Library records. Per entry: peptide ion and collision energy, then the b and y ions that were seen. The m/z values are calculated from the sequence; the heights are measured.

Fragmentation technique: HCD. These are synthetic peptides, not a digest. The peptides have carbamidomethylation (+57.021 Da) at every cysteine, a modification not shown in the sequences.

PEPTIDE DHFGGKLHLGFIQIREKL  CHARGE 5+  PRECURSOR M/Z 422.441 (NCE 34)
(132.102 1899) y1+
(253.093 9999) b2+
(260.197 500) y2+
(298.152 400) b8+++
(354.854 300) b10+++
(393.745 800) y6++
(400.162 2199) b3+
(403.877 100) b11+++
(446.725 2300) b8++
(450.287 1200) y7++
(451.938 300) y11+++
(457.183 500) b4+
(514.204 300) b5+
(523.821 600) y8++
(531.778 700) b10++
(545.341 1999) y4+
(552.332 1899) y9++
(570.346 300) y15+++
(605.312 1400) b11++
(608.874 200) y10++
(658.425 1600) y5+
(661.854 100) b12++
(677.404 300) y11++
(786.483 3000) y6+
(899.567 800) y7+
(1103.657 200) y9+

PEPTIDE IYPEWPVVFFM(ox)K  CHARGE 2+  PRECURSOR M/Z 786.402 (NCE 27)
(277.155 800) b2+
(294.148 200) y2+
(441.217 300) y3+
(442.241 200) y7++
(503.250 100) b4+
(535.281 1200) y8++
(588.285 800) y4+
(648.328 9999) y10++
(687.353 400) y5+
(689.329 300) b5+
(729.860 900) y11++
(786.422 400) y6+
(883.475 4699) y7+
(1069.554 1999) y8+
(1198.597 400) y9+
(1295.649 2500) y10+

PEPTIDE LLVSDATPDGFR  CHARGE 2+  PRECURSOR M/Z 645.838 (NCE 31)
(175.119 1600) y1+
(227.175 9599) b2+
(326.244 1200) b3+
(379.209 2500) y3+
(591.289 4399) y5+
(692.336 2199) y6+
(763.373 3401) y7+
(878.400 2500) y8+
(965.432 9999) y9+
(1064.501 6899) y10+
(1177.585 400) y11+

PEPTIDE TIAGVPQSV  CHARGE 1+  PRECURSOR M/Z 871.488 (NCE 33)
(118.086 100) y1+
(205.118 100) y2+
(215.139 900) b2+
(286.176 300) b3+
(333.177 800) y3+
(343.198 1600) b4+
(430.230 9999) y4+
(442.266 300) b5+
(529.298 200) y5+

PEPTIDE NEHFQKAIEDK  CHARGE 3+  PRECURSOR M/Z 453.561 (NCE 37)
(147.113 5000) y1+
(244.093 500) b2+
(252.637 100) y4++
(262.140 9999) y2+
(381.152 3401) b3+
(391.182 4299) y3+
(428.209 500) b7++
(489.766 200) y8++
(504.266 4799) y4+
(528.220 1600) b4+
(558.296 700) y9++
(575.304 5200) y5+
(656.279 1200) b5+
(703.398 1800) y6+
(784.374 100) b6+
(831.457 400) y7+
(855.411 200) b7+
(978.525 800) y8+

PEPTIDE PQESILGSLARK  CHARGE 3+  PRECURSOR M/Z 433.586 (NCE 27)
(147.113 300) y1+
(226.119 2099) b2+
(244.171 700) y4++
(287.687 1600) y5++
(303.214 200) y2+
(316.198 2600) y6++
(355.161 2900) b3+
(372.740 2199) y7++
(374.251 2900) y3+
(429.282 200) y8++
(442.193 3200) b4+
(472.798 400) y9++
(487.335 1999) y4+
(555.277 4499) b5+
(574.367 2300) y5+
(576.822 200) b11++
(601.349 1300) y11++
(631.389 9999) y6+
(668.361 200) b6+
(725.383 200) b7+
(744.473 1300) y7+
(812.415 100) b8+
(944.589 200) y9+

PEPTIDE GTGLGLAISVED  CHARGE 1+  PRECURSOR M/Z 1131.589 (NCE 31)
(159.076 333) b2+
(216.098 666) b3+
(263.087 2333) y2+
(329.182 3332) b4+
(362.156 1333) y3+
(386.203 2333) b5+
(449.188 1333) y4+
(499.287 3999) b6+
(562.272 1000) y5+
(570.325 9999) b7+
(633.309 1000) y6+
(683.409 3667) b8+
(770.441 1999) b9+
(869.509 666) b10+

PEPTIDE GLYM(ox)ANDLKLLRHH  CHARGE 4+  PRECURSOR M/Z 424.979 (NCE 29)
(156.077 7299) y1+
(171.113 3000) b2+
(281.664 200) y4++
(293.136 700) y2+
(306.199 2600) y7+++
(334.176 500) b3+
(338.206 1700) y5++
(382.556 300) y9+++
(402.254 2600) y6++
(406.235 1300) y10+++
(449.237 1300) y3+
(455.247 1899) y11+++
(458.796 4499) y7++
(481.212 100) b4+
(509.601 3601) y12+++
(516.309 1500) y8++
(562.321 2300) y4+
(573.331 2900) y9++
(608.849 9999) y10++
(675.405 3100) y5+
(682.367 3601) y11++
(803.500 900) y6+
(916.584 300) y7+
(1145.654 100) y9+

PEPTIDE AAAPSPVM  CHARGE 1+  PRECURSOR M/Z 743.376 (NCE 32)
(143.081 500) b2+
(214.119 700) b3+
(249.127 600) y2+
(311.171 400) b4+
(346.180 9999) y3+
(398.203 400) b5+
(433.212 1300) y4+
(530.264 3798) y5+
(594.325 400) b7+
(601.301 900) y6+

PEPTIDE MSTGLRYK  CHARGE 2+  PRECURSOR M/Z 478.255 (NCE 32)
(147.113 1300) y1+
(219.080 2400) b2+
(310.176 400) y2+
(318.695 500) y5++
(320.127 100) b3+
(369.219 3100) y6++
(412.735 2900) y7++
(466.277 800) y3+
(579.361 900) y4+
(636.383 5200) y5+
(646.334 400) b6+
(737.430 8100) y6+
(809.397 200) b7+
(824.462 9999) y7+

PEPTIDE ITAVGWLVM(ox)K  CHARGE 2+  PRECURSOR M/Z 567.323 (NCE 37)
(147.113 9999) y1+
(215.139 7426) b2+
(286.176 1142) b3+
(294.148 8715) y2+
(393.217 6142) y3+
(506.301 1999) y4+
(692.380 2142) y5+
(749.401 8144) y6+
(848.470 3142) y7+
(919.507 3713) y8+
(1020.555 1285) y9+

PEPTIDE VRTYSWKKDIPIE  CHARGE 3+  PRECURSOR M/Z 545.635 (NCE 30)
(148.060 9004) y1+
(256.177 250) b2+
(261.145 1125) y2+
(304.164 375) b5++
(358.197 2001) y3+
(397.203 625) b6++
(471.281 250) y4+
(520.288 1000) b4+
(525.298 625) b8++
(582.812 2251) b9++
(607.320 2126) b5+
(639.354 9999) b10++
(687.880 4377) b11++
(714.403 375) y6+
(744.422 5750) b12++
(793.399 1125) b6+
(842.498 125) y7+
(921.494 750) b7+
(1277.700 250) b10+